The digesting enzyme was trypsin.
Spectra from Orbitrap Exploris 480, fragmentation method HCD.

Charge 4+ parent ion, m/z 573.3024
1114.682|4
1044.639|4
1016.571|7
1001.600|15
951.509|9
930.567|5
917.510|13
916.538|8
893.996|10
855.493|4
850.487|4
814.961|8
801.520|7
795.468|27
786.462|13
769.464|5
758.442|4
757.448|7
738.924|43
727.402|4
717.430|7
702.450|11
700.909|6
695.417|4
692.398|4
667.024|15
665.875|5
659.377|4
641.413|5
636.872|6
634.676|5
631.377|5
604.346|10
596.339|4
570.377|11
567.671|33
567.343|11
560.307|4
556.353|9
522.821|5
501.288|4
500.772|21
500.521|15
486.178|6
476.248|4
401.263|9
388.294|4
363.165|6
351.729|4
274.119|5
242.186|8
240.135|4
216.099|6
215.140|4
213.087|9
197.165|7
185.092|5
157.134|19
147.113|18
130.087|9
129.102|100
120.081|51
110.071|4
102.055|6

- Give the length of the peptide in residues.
  Residues: 21.

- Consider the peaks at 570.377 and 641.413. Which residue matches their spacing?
  That is a gap of 71.036, so it matches alanine (A) (residue mass 71.037).

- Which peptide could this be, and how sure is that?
  GSFPDSADLQEVKFQAPVKAR
Chance of being right: 99%

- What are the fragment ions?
  570.377 [y5]; 641.413 [y6]; 769.464 [y7]; 916.538 [y8]; 1044.639 [y9]; 522.821 [y9^2]; 636.872 [y11^2]; 700.909 [y12^2]; 757.448 [y13^2]; 814.961 [y14^2]; 850.487 [y15^2]; 893.996 [y16^2]; 596.339 [y16^3]; 951.509 [y17^2]; 634.676 [y17^3]; 667.024 [y18^3]; 500.521 [y18^4]; 692.398 [y12-17^2]; 274.119 [b3-18]; 102.055 [imm E]; 120.081 [imm F]; 500.772 [y18^4 M+1]
Apparently also in the isolation window: KISQFIAEVKGELKK [z=3] - 147.113 [y1]; 242.186 [b2]; 388.294 [y3]; 604.346 [b5]; 702.450 [y6]; 717.430 [b6]; 801.520 [y7]; 917.510 [b8]; 930.567 [y8]; 1001.600 [y9]; 1114.682 [y10]